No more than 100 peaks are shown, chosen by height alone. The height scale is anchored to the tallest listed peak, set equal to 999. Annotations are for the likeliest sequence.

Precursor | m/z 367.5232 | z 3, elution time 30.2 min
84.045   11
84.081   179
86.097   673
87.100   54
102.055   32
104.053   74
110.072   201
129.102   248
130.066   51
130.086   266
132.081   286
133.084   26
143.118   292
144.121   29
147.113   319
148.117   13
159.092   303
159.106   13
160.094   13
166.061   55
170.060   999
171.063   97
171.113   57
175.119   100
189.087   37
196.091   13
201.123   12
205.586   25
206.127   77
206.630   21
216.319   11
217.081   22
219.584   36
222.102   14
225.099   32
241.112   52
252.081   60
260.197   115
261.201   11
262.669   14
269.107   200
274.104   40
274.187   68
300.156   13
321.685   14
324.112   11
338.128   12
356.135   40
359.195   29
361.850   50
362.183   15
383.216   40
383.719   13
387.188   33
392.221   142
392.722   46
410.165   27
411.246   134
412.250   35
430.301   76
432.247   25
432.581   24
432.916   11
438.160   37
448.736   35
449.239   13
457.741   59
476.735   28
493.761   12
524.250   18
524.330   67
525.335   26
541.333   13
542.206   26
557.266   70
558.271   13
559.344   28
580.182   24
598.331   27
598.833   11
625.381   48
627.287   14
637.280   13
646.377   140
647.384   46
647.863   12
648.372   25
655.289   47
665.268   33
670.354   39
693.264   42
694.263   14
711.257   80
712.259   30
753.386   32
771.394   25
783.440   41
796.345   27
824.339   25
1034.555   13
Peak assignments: 86.097 Imm-L/I, 147.113 y(1), 159.092 Imm-W, 130.086 y(1)-17, 129.102 y(1)-18, 110.072 Imm-H, 84.081 Imm-K-17, 392.221 y(7)^2, 646.377 y(6), 260.197 y(2), 430.301 y(4), 104.053 Imm-M, 457.741 y(8)^2, 87.100 Imm-L/I M+1, 361.850 parent-17^3, 647.384 y(6) M+1, 392.722 y(7)^2 M+1, 783.440 y(7), 383.216 y(7)-18^2, 274.104 SEG internal, 448.736 y(8)-18^2, 387.188 SEGL internal, 102.055 Imm-E, 559.344 y(5), 362.183 parent-17^3 M+1, 160.094 Imm-W M+1, 300.156 EGL internal, 148.117 y(1) M+1, 449.239 y(8)-18^2 M+1, 383.719 y(7)-18^2 M+1, 541.333 y(5)-18, 84.045 Imm-E-18, 261.201 y(2) M+1
Interpretation: WMHSEGLIK
Confidence in the match: 0.99
Alternative assignments: n/a
Intensity explained: 46%
Backbone bonds with an ion: 7 of 8
Taxon: Frankia alni
Neutral mass: 1099.548 Da
Residues whose order the peaks leave open: G6-L7

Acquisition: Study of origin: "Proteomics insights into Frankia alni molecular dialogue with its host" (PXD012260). Source species: Frankia alni ACN14a. Sample details: strain: ACN14a. The protease used was trypsin. The peptides were measured on Q Exactive.